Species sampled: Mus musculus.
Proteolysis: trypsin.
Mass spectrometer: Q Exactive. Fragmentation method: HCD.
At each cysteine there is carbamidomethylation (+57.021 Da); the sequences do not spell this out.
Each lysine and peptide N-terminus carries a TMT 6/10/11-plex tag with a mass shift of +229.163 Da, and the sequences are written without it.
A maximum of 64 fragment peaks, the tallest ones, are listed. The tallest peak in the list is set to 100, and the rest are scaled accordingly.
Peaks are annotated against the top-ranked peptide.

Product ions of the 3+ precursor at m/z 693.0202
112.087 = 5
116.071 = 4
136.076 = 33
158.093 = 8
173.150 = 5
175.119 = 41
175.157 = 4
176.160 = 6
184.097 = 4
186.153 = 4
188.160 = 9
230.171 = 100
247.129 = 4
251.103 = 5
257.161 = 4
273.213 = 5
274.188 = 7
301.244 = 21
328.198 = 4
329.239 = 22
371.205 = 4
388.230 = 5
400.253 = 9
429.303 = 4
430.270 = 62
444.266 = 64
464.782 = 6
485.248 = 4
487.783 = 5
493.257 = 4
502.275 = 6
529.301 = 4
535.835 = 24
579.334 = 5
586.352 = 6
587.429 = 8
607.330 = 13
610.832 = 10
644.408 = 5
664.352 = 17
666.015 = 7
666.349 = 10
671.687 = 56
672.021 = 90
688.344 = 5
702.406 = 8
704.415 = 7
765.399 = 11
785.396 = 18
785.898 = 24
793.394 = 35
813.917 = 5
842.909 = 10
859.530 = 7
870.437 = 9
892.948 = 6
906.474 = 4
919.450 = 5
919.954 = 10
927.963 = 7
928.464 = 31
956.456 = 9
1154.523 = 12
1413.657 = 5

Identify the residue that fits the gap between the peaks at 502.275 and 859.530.
The step is 357.255; lysine (K) with a TMT 6/10/11-plex tag has residue mass 357.258 and matches it.

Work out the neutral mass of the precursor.
2076.039 Da, from (m/z − 1.00728) × 3.

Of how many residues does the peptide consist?
Residues: 13.

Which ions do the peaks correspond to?
175.119 (y1); 274.188 (y2); 388.230 (y3); 502.275 (y4); 859.530 (y5); 430.270 (y5++); 487.783 (y6++); 329.239 (b1); 444.266 (b2); 607.330 (b3); 664.352 (b4); 793.394 (b5); 956.456 (b6); 158.093 (y1-NH3); 257.161 (y2-NH3); 371.205 (y3-NH3); 485.248 (y4-NH3); 1154.523 (b8-CH4SO); 301.244 (a1); 579.334 (a3); 765.399 (a5); 928.464 (a6); 671.687 (parent-CH4SO+++); 586.352 (internal-KNN); 112.087 (imm R-NH3); 136.076 (imm Y); 230.171 (cleaved tag); 672.021 (parent-CH4SO+++ M+1)

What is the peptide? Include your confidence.
VDYGEYM(+15.99)DKNNVR - 99%

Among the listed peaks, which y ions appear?
y1, y2, y3, y4, y5 and y6.

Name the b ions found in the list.
b1, b2, b3, b4, b5 and b6.

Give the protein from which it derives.
Single-stranded DNA-binding protein, mitochondrial (Ssbp1, Q9CYR0), residues 114 to 126.